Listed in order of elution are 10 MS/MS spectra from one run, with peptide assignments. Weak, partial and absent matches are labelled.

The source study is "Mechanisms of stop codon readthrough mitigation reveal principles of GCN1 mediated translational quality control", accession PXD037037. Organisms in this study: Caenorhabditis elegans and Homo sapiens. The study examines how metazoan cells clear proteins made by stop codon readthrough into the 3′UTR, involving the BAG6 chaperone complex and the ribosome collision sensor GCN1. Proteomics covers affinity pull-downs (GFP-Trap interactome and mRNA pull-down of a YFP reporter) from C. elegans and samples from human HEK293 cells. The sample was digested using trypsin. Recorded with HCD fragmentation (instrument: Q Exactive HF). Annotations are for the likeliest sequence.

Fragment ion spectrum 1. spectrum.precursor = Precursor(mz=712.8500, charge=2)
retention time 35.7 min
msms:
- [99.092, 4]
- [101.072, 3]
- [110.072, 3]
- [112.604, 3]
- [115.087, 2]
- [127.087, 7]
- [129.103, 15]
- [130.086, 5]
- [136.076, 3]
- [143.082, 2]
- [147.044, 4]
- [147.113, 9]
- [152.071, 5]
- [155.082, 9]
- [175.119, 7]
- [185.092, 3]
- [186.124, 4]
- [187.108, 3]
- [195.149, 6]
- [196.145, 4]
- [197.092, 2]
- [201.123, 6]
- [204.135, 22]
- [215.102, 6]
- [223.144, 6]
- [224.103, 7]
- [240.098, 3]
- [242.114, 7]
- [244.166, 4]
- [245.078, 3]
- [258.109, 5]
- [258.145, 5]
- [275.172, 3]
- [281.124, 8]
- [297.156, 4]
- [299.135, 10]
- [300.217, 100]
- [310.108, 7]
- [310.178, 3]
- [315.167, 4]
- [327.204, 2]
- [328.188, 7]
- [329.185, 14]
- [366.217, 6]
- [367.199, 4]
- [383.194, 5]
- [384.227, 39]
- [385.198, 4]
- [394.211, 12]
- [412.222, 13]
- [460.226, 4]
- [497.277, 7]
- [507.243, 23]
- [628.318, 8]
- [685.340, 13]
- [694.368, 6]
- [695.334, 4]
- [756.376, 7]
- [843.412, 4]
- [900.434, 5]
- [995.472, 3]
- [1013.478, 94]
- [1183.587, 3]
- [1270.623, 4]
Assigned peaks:
127.09,a2
155.08,b2
175.12,y1
185.09,internal PS
224.10,b3-H2O
240.10,internal P[Oxidation]GS-H2O
242.11,b3
258.11,internal P[Oxidation]GS
258.15,internal SGL
281.12,b4-H2O
297.16,internal AGPA
299.14,b4
384.23,a5
385.20,y4-H2O
394.21,b5-H2O
412.22,b5
460.23,y5
507.24,y12²⁺
628.32,y7
685.34,y8
756.38,y9
843.41,y10
900.43,y11
995.47,y12-H2O
1013.48,y12
1183.59,y14
1270.62,y15
Candidate: GPSGLP[Oxidation]GSAGPAGGNGR
Confidence: 0.90
Modified residues: oxidation on P6; Precursor mass error: +3.5 ppm; Intensity explained: 51%; Bond coverage: 11 of 16; Protein: Cuticle collagen 19 (col-19, P18835); Observed mass: 1423.685 Da

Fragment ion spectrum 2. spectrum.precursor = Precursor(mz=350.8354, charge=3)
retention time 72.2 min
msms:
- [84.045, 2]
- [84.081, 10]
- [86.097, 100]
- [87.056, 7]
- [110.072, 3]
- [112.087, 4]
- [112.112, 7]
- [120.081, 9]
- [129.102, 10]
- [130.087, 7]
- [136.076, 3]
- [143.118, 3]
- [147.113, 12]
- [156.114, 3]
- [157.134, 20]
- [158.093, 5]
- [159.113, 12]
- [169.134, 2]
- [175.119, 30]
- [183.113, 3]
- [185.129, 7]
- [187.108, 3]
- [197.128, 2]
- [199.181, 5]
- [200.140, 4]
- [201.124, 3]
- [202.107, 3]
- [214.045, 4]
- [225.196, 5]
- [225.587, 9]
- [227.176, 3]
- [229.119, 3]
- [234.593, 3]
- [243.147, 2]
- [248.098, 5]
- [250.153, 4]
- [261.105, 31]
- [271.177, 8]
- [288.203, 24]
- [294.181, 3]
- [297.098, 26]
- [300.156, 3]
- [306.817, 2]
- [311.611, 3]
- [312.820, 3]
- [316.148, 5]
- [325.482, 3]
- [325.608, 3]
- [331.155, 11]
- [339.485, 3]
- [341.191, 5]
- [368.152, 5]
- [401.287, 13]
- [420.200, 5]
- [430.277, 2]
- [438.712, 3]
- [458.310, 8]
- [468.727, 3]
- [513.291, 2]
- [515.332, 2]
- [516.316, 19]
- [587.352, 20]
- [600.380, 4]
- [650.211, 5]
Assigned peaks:
86.10,imm. L/I
87.06,a1
112.09,imm. R-NH3
158.09,y1-NH3
175.12,y1
271.18,y2-NH3
288.20,y2
312.82,y8³⁺
401.29,y3
420.20,y7²⁺
458.31,y4
468.73,y8²⁺
650.21,b6
Candidate: NPVEDGILR with a calcium ion in place of two protons (+37.947 Da); the site is not settled
Confidence: 0.90
Protein: Large ribosomal subunit protein eL22 (rpl-22, P52819); Observed mass: 1049.484 Da

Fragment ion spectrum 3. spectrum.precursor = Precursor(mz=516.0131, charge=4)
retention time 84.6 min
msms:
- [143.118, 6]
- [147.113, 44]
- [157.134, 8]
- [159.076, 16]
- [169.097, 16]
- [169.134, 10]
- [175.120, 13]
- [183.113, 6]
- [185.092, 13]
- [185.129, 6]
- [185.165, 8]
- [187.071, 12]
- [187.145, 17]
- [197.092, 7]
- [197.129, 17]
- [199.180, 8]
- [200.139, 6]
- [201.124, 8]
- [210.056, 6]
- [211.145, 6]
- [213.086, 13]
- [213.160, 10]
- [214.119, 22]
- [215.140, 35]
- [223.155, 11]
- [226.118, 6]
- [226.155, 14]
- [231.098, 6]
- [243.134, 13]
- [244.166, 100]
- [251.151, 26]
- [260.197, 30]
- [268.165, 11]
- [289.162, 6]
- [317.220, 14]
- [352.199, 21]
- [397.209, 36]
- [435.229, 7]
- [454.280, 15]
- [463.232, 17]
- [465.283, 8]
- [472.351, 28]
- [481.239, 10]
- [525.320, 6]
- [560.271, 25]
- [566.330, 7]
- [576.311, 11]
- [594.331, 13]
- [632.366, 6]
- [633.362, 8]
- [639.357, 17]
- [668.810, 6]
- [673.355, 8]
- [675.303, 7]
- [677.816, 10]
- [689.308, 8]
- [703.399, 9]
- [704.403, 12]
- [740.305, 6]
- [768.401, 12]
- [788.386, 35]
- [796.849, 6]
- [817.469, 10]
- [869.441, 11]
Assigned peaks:
147.11,y1
215.14,a2
243.13,b2
260.20,y2
317.22,y3
352.20,internal TIH
435.23,y8²⁺
454.28,y4
463.23,internal HLPD
465.28,internal TIHL
481.24,internal ETIH
525.32,y5
566.33,a5
576.31,b5-H2O
594.33,b5
639.36,y6
668.81,y13-H2O²⁺
677.82,y13²⁺
768.40,y7
869.44,y8
Candidate: IETIHLPDN[Deamidated]GTTENAHGLK
Confidence: 0.90
Modified residues: deamidation on N9; Precursor mass error: +2.8 ppm; Intensity explained: 33%; Bond coverage: 11 of 18; Protein: Phosphatidylinositol transfer protein N-terminal domain-containing protein (CELE_Y54F10AR.1, Q965T2); Observed mass: 2060.023 Da

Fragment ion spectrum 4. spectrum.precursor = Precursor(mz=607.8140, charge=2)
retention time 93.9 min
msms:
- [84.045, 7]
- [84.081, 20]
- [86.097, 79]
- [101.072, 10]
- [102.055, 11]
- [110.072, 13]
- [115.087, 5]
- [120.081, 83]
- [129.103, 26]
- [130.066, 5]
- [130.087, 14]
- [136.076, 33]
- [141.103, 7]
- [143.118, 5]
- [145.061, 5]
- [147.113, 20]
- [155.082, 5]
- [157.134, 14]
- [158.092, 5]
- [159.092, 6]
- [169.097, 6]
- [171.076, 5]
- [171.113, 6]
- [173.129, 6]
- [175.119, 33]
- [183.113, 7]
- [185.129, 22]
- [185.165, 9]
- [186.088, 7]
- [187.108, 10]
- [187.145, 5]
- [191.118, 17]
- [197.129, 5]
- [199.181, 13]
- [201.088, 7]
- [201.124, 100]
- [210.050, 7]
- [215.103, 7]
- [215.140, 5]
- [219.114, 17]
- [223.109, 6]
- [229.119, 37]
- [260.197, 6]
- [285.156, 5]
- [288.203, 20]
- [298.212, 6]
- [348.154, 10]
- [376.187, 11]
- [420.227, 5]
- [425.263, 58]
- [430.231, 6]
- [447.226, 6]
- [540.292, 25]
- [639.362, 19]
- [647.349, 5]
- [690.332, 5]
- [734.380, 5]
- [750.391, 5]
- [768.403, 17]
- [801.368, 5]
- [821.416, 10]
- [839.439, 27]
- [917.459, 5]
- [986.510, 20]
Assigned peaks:
84.05,imm. E-H2O
86.10,imm. L/I
102.06,imm. E
110.07,imm. H
120.08,imm. F
158.09,y1-NH3
175.12,y1
187.11,internal VN[Deamidated]-CO
191.12,internal FA-CO
201.09,internal AE
201.12,a2
215.10,internal VN[Deamidated]
219.11,internal FA
229.12,b2
288.20,y2
348.15,internal FAE
376.19,b3
420.23,y7²⁺
425.26,y3
447.23,b4
540.29,y4
639.36,y5
750.39,y6-H2O
768.40,y6
839.44,y7
986.51,y8
Candidate: DIFAEVN[Deamidated]HIR
Confidence: 0.99
Modified residues: deamidation on N7; Precursor mass error: +3.5 ppm; Intensity explained: 65%; Bond coverage: 8 of 9; Observed mass: 1213.613 Da

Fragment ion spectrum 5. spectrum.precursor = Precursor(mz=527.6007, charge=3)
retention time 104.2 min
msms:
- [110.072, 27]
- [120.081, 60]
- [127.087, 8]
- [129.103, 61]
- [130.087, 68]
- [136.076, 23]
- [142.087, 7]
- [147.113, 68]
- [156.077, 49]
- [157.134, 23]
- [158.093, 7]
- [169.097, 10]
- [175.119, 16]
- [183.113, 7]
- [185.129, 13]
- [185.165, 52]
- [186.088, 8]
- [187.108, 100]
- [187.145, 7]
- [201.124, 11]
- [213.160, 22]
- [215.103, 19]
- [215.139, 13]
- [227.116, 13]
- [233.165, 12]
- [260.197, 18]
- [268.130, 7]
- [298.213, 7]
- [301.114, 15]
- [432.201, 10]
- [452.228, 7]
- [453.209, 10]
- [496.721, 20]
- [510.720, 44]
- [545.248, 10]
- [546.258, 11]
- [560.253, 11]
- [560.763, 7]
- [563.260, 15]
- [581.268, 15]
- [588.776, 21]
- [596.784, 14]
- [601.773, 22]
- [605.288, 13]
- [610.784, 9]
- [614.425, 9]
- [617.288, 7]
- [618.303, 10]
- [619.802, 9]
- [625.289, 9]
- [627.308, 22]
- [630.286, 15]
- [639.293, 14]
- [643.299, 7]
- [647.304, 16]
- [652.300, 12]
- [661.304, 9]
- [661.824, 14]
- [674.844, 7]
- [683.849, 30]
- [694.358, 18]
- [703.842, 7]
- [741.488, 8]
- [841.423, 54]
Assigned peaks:
129.10,y1-H2O
130.09,y1-NH3
147.11,y1
187.11,a2
215.10,b2
260.20,y2
618.30,y12-H2O²⁺
627.31,y12²⁺
674.84,y13-H2O²⁺
683.85,y13²⁺
Candidate: DVLASAPQAEVTTLK with a calcium ion in place of two protons (+37.947 Da); the site is not settled
Confidence: 0.25
Also possible: something unlisted [0.75]
Observed mass: 1579.780 Da

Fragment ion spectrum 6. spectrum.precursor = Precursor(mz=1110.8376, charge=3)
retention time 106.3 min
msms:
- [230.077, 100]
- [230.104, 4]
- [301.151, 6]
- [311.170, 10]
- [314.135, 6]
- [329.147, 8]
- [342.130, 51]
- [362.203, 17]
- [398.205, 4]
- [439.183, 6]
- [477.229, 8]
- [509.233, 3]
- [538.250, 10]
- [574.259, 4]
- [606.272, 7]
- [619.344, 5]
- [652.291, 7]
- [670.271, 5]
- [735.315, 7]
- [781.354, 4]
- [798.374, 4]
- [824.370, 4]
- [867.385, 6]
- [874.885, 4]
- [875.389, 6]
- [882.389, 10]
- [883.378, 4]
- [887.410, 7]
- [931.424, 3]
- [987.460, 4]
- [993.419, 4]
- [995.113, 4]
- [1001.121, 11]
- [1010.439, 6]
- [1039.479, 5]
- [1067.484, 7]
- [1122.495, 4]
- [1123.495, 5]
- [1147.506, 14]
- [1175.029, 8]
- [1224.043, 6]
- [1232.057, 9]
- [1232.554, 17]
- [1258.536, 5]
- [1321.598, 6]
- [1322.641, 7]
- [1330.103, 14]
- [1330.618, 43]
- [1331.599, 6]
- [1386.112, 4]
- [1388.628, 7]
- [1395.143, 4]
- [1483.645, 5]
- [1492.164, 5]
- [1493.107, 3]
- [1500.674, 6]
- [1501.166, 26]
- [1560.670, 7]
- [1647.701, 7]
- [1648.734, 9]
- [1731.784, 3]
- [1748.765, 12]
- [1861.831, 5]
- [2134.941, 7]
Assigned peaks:
230.08,b2
301.15,a3
311.17,internal NVP
329.15,b3
342.13,internal PDE
362.20,y3
398.21,internal PVNS
439.18,internal PDEP
477.23,y4
538.25,internal PDEPV
574.26,y9²⁺
606.27,y5
652.29,internal PDEPVN
670.27,b6
735.32,y6
824.37,y14²⁺
874.89,y15²⁺
875.39,y15²⁺ 13C
882.39,y7
931.42,y16²⁺
993.42,y8-NH3
1010.44,y8
1067.48,b10
1122.50,y20-H2O²⁺
1147.51,y9
1175.03,y21²⁺
1224.04,b23²⁺
1232.06,y22²⁺
1232.55,y22²⁺ 13C
1258.54,y10-NH3
1321.60,y24-NH3²⁺
1330.10,y24²⁺
1386.11,y25-NH3²⁺
1388.63,y11
1492.16,y27-NH3²⁺
1500.67,y27²⁺
1501.17,y27²⁺ 13C
1560.67,y13
1647.70,y14
1748.77,y15
1861.83,y16
Candidate: DNVPDEPVNSQGSQITSGDLQHQFEEDSQK at M+2
Confidence: 0.90
Also possible: DNVPDEPVN[Deamidated]SQGSQITSGDLQHQFEEDSQK at M+1 [0.10]
Deamidation and a 13C precursor both add about 1 Da.
Modified residues: none; Intensity explained: 74%; Bond coverage: 18 of 29; Protein: LisH domain-containing protein (CELE_F46B6.5, H2L2B2); Observed mass: 3329.491 Da (M+2 peak)

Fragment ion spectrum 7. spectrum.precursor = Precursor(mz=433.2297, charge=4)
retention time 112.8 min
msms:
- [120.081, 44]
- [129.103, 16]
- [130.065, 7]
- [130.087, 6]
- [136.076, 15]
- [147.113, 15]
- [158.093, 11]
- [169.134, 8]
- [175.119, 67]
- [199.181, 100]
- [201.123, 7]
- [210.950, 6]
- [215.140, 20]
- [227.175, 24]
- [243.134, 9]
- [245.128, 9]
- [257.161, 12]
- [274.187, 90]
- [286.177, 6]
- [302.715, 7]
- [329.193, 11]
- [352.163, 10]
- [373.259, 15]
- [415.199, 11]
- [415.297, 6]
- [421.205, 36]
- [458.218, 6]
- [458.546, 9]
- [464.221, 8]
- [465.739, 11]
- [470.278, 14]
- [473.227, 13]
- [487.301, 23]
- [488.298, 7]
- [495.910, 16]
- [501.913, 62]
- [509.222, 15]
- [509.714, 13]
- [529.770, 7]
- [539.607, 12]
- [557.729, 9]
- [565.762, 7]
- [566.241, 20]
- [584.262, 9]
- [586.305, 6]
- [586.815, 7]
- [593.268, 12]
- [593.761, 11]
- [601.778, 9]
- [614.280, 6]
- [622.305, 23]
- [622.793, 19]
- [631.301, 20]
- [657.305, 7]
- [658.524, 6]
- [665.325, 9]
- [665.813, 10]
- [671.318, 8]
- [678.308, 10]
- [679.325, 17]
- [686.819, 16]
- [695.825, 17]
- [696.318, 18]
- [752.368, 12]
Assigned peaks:
158.09,y1-NH3
175.12,y1
199.18,a2
215.14,internal LE-CO
227.18,b2
243.13,internal LE
257.16,y2-NH3
274.19,y2
373.26,y3
421.21,y11³⁺
464.22,y12³⁺
470.28,y4-NH3
487.30,y4
501.91,y13³⁺
539.61,y14³⁺
622.31,b11²⁺
622.79,y11-NH3²⁺
631.30,y11²⁺
679.33,b12²⁺
686.82,y12-H2O²⁺
695.83,y12²⁺
752.37,y13²⁺
Candidate: LILEVSQHLGDNVVR and a calcium ion in place of two protons (+37.947 Da), position not fixed by the fragments
Confidence: 0.90
Protein: ATP synthase subunit beta, mitochondrial (atp-2, P46561); Observed mass: 1728.890 Da

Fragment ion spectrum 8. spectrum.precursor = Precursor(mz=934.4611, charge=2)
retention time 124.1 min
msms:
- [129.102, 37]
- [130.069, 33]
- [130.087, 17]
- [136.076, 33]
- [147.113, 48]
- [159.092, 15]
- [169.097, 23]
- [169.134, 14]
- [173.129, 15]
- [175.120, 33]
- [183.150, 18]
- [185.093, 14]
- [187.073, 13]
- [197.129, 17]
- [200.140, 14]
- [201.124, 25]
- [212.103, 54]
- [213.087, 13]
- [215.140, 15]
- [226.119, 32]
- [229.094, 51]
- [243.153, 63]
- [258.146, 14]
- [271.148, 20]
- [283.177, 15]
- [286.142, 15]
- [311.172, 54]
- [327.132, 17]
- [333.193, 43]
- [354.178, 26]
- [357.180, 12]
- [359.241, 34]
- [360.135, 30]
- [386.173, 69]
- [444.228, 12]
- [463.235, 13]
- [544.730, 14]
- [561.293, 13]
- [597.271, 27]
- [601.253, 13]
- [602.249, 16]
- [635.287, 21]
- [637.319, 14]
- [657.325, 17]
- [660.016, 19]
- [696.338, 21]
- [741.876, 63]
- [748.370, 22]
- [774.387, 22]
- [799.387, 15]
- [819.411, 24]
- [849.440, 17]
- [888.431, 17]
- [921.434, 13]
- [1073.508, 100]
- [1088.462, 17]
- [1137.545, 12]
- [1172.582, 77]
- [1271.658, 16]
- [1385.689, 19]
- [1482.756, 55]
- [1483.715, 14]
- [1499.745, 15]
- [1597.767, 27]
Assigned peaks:
136.08,imm. Y
175.12,y1
185.09,internal DP-CO
212.10,internal PN
213.09,internal DP
243.15,a2
271.15,b2
311.17,internal PNV
327.13,internal DPN
359.24,y3
386.17,b3
597.27,b5
637.32,y5
696.34,b6
741.88,y13²⁺
774.39,y6
799.39,y14²⁺
888.43,y7
1073.51,y9
1172.58,y10
1271.66,y11
1385.69,y12
1482.76,y13
1597.77,y14
Candidate: [Delta:H(2)C(2)]-IMDPNVVGQNHYDIAR
Confidence: 0.85
Also possible: something unlisted [0.15]
Modified residues: an acetaldehyde adduct on the N-terminus; Precursor mass error: +1.6 ppm; Intensity explained: 52%; Bond coverage: 11 of 15; Protein: ATP synthase subunit beta, mitochondrial (atp-2, P46561); Observed mass: 1866.908 Da

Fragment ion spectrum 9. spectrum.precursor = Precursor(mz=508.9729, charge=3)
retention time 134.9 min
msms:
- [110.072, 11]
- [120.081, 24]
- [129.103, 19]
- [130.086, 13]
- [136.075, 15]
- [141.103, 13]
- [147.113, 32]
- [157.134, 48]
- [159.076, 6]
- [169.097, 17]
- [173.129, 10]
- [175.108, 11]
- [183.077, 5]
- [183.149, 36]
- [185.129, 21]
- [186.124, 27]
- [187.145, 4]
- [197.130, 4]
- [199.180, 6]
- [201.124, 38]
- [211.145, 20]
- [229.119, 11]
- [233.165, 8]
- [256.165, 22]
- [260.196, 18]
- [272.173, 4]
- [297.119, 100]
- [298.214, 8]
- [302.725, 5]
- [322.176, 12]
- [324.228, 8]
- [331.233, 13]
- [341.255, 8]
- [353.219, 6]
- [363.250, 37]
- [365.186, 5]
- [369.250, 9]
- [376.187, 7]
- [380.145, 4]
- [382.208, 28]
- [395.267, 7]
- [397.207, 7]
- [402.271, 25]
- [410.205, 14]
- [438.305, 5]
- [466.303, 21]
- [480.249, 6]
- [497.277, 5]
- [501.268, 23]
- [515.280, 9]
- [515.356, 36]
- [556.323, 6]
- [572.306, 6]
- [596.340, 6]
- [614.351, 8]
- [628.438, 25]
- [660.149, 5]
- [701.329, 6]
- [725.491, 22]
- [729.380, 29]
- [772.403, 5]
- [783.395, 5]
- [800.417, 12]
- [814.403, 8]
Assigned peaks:
129.10,y1-H2O
130.09,y1-NH3
147.11,y1
201.12,a2
229.12,b2
256.17,internal LAA
260.20,y2
298.21,internal ILA
324.23,internal PIL
331.23,y3
363.25,y7²⁺
369.25,internal ILAA
395.27,internal APIL
397.21,b3-NH3
402.27,y4
466.30,internal PILAA
497.28,b4-H2O
501.27,internal K[Carbamidomethyl]TVD
515.28,b4
515.36,y5
596.34,b5-H2O
614.35,b5
628.44,y6
725.49,y7
729.38,b6
783.40,b7-NH3
800.42,b7
Candidate: DIK[Carbamidomethyl]TVDAPILAAIK
Confidence: 0.75
Also possible: something unlisted [0.25]
Observed mass: 1523.897 Da

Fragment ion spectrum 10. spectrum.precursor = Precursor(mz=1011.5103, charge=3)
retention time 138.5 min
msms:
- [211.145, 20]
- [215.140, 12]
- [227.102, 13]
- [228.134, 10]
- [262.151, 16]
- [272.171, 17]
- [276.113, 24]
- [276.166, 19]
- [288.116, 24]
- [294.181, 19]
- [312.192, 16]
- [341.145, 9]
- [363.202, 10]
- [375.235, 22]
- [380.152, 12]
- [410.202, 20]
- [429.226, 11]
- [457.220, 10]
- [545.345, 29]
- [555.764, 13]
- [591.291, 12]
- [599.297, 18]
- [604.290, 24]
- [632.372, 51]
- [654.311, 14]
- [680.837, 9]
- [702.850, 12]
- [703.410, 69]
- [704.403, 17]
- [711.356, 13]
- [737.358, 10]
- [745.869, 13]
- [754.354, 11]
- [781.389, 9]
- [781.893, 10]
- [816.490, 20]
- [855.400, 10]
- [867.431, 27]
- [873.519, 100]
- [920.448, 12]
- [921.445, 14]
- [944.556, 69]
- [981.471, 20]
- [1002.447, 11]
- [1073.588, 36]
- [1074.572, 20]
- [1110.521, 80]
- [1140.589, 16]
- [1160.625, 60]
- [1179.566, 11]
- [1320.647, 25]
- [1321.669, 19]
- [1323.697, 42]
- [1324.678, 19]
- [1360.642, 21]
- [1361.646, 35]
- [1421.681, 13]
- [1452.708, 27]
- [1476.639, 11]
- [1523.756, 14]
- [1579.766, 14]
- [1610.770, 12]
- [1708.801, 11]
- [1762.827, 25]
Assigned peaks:
211.15,internal PL
215.14,internal LT
227.10,internal PE
228.13,internal IN
276.17,y2
294.18,internal PLT-H2O
312.19,internal PLT
341.15,internal NEP
375.24,y3
429.23,a4
457.22,b4
545.35,y5
555.76,b10²⁺
604.29,b11²⁺
632.37,y6
654.31,internal PEAINE
702.85,b13-NH3²⁺
703.41,y7
711.36,b13²⁺
745.87,b14-H2O²⁺
754.35,b7
781.39,b15-H2O²⁺
781.89,b15-NH3²⁺
816.49,y8
867.43,b8
873.52,y9
944.56,y10
981.47,b9
1073.59,y11
1110.52,b10
1160.63,y12
1320.65,b12
1323.70,y13
1421.68,b13
1452.71,y14
1523.76,y15
1579.77,b15
1610.77,y16
1708.80,b16
Candidate: VGYHPEAINEPLTSAEYSEAGLASGIVTR at M+1
Confidence: 0.99
Modified residues: none; Intensity explained: 71%; Bond coverage: 21 of 28; Protein: Mitochondrial thiamine pyrophosphate carrier (hpo-12, A3QMB9); Observed mass: 3031.509 Da (M+1 peak)